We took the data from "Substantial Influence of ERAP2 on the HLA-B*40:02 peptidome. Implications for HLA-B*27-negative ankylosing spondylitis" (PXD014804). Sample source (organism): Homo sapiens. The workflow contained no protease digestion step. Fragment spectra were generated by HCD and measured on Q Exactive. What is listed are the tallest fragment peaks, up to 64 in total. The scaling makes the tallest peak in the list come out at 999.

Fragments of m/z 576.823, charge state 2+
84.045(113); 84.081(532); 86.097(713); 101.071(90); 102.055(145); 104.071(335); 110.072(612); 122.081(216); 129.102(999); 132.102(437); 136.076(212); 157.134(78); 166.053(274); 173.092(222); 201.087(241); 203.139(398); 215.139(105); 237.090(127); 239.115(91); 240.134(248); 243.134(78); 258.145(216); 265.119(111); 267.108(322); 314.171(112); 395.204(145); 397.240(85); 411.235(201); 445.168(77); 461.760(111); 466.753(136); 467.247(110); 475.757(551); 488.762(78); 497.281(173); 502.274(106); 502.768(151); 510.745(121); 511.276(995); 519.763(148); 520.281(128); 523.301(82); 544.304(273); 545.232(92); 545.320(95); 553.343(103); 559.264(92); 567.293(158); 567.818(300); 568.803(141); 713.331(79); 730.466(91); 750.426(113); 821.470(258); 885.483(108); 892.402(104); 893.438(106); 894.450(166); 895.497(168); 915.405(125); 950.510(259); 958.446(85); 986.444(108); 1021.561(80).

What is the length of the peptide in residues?
10 residues in total.

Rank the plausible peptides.
KEHKNLAEAL (high)

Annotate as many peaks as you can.
| m/z | ion |
|---|---|
| 84.05 | imm E-H2O |
| 84.08 | imm K-NH3 |
| 86.10 | imm L/I |
| 102.06 | imm E |
| 110.07 | imm H |
| 132.10 | y1 |
| 173.09 | AE-CO internal |
| 201.09 | AE internal |
| 203.14 | y2 |
| 239.12 | EH-CO internal |
| 240.13 | b2-H2O |
| 258.15 | b2 |
| 267.11 | EH internal |
| 314.17 | y3-H2O |
| 395.20 | b3 |
| 411.24 | b7++ |
| 466.75 | b8-H2O++ |
| 467.25 | b8-NH3++ |
| 475.76 | b8++ |
| 502.27 | b9-H2O++ |
| 502.77 | b9-NH3++ |
| 511.28 | b9++ |
| 523.30 | b4 |
| 567.82 | precursor-H2O++ |
| 750.43 | b6 |
| 821.47 | b7 |
| 895.50 | y8 |
| 950.51 | b8 |

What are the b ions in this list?
b2, b3, b4, b6, b7, b8 and b9.

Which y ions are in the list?
y1, y2 and y8.

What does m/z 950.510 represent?
m/z: 950.510 | Ion: b8 | Description: the first 8 residues (KEHKNLAE), charge 1+

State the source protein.
ATP-dependent zinc metalloprotease YME1L1 (YME1L1, Q96TA2), residues 741 to 750.